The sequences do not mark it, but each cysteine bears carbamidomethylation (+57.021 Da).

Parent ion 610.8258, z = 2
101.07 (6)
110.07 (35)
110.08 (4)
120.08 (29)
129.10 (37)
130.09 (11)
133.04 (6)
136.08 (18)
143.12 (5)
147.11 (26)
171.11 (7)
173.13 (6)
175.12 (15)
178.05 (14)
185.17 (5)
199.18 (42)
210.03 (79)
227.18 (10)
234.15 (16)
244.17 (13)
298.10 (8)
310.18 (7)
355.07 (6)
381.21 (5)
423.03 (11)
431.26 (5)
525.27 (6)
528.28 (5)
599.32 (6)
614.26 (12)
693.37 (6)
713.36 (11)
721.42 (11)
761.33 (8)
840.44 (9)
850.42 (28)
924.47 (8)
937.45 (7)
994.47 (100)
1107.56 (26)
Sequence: LIGSHNAFFSK
Match probability: 99%
Theoretical neutral mass: 1219.6350 Da; Error: +1.7 ppm; Explained intensity: 63%; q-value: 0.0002; Observed mass: 1219.637 Da; Order not shown by the fragments: none
Peaks accounted for: {"110.07": "imm. H", "120.08": "imm. F", "129.10": "y1-H2O", "130.09": "y1-NH3", "143.12": "IG-CO internal", "147.11": "y1", "171.11": "IG internal", "199.18": "a2", "227.18": "b2", "234.15": "y2", "381.21": "y3", "528.28": "y4", "599.32": "y5", "693.37": "b7", "713.36": "y6", "840.44": "b8", "850.42": "y7", "937.45": "y8", "994.47": "y9", "1107.56": "y10"}

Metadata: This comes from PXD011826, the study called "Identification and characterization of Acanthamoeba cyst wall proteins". Sample origin: Acanthamoeba castellanii str. Neff. Proteomic identification of cyst wall proteins of Acanthamoeba castellanii from purified mature cyst walls. Biological replicates were digested in solution or in gel with trypsin or chymotrypsin and analysed by LC-MS/MS to identify lectin families. Sample details: strain: Neff; material: purified mature cyst walls. The protein sample was treated with trypsin for digestion.